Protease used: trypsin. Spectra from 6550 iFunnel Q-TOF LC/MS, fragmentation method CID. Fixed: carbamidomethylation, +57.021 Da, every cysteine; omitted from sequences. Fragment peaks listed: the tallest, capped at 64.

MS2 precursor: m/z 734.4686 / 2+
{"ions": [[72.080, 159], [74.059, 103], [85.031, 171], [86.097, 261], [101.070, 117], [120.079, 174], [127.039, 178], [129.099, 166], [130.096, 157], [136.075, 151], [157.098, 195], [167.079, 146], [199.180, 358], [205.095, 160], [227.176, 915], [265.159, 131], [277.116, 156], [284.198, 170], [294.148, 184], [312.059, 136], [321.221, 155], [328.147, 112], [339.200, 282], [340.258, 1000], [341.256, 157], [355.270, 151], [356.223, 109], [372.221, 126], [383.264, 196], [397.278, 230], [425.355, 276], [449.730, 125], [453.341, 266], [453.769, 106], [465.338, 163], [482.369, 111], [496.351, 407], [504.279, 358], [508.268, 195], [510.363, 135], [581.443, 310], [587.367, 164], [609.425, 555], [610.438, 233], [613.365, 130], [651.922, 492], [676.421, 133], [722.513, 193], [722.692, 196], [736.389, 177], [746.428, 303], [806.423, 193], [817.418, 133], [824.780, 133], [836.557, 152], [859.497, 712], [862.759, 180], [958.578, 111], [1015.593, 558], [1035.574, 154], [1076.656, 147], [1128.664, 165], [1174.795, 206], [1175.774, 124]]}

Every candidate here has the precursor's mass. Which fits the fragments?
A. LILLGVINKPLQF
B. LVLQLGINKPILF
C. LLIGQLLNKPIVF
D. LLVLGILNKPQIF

A

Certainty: 99%
Peaks accounted for: {"V immonium": 72.080, "L/I immonium": 86.097, "Q immonium": 101.070, "F immonium": 120.079, "int GV": 157.098, "a2": 199.180, "b2": 227.176, "y2-NH3": 277.116, "int LLG": 284.198, "y2": 294.148, "int PLQ": 339.200, "b3": 340.258, "int LLGV": 383.264, "int ILLG": 397.278, "b4": 453.341, "a5": 482.369, "y4": 504.279, "b5": 510.363, "b6": 609.425, "b12²⁺": 651.922, "b7": 722.513, "y6": 746.428, "b8": 836.557, "y7": 859.497, "y8": 958.578, "y9": 1015.593, "y10": 1128.664, "b11": 1174.795}